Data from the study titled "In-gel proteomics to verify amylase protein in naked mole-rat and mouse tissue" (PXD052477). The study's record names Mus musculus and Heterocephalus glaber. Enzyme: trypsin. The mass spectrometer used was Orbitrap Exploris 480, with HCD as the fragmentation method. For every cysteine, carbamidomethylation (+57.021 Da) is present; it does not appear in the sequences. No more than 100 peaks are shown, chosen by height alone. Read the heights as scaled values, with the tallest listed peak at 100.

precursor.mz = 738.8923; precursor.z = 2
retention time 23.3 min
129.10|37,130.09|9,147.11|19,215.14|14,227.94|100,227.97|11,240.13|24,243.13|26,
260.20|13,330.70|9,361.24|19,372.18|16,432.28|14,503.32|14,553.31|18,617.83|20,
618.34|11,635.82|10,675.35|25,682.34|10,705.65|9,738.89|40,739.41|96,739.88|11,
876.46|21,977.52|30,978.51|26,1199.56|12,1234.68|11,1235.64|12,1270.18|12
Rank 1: LEEKTNQMAATIK (0.99)
Molecular formula: C62H109N17O22S | Error: +3.2 ppm | Share of listed intensity explained: 51% | Bond coverage: 10 of 12 | Order not shown by the fragments: N6-M8
Ion assignments:
147.11  y1
260.20  y2
361.24  y3
432.28  y4
503.32  y5
876.46  y8
977.52  y9
553.31  y10²⁺
617.83  y11²⁺
682.34  y12²⁺
243.13  b2
372.18  b3
129.10  y1-H2O
130.09  y1-NH3
1199.56  b11-H2O
215.14  a2
738.89  precursor²⁺
978.51  y9+i